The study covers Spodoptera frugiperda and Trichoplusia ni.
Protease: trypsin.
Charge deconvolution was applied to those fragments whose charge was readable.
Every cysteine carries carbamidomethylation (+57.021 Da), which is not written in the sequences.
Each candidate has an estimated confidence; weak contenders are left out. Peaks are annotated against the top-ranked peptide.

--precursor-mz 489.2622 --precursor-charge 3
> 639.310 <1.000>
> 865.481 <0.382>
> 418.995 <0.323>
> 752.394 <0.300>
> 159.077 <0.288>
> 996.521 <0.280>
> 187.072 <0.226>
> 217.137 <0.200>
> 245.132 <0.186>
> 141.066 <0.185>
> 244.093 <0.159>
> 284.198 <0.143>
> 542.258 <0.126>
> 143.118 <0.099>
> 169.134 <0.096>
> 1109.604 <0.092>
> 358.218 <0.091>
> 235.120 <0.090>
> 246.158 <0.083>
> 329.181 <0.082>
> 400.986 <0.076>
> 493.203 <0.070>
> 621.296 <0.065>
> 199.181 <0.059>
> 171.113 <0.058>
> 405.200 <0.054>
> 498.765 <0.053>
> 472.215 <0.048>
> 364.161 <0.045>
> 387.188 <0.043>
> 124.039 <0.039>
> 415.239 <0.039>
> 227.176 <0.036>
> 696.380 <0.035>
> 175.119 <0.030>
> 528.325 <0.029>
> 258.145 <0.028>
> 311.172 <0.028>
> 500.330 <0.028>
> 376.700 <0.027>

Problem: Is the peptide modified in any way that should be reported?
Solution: No.

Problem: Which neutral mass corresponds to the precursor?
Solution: First m/z − 1.00728, then × 3: 1464.765 Da.

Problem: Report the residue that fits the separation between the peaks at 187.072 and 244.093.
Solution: Between the peaks lies a gap of 57.021, matching glycine (G), for which the residue mass is 57.021.

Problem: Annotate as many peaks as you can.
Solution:
ion	m/z
y3	405.200
y4	542.258
y5	639.310
y6	752.394
y6 2+	376.700
y7	865.481
y8	996.521
y8 2+	498.765
y9	1109.604
b2	187.072
b3	244.093
y2-H2O	258.145
y3-H2O	387.188
y5-H2O	621.296
b7-H2O	696.380
a2	159.077
internal GL-CO	143.118
internal GL	171.113
internal LL-CO	199.181
internal LM-CO	217.137
internal LL	227.176
internal PH	235.120
internal LM	245.132
internal GLL	284.198
internal LLM	358.218
internal PHE	364.161
internal GLLM	415.239
internal PHEE	493.203

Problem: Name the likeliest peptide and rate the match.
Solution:
1) GEGLLMLLPHEEK (confident, 99%)

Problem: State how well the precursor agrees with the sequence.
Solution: +0.1 ppm, based on a calculated m/z of 489.2622.

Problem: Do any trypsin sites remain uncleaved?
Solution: No missed sites.

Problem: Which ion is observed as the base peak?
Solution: The ion at m/z 639.310 is y5, corresponding to the last 5 residues (PHEEK), charge 1+.

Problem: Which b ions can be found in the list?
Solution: b2 and b3.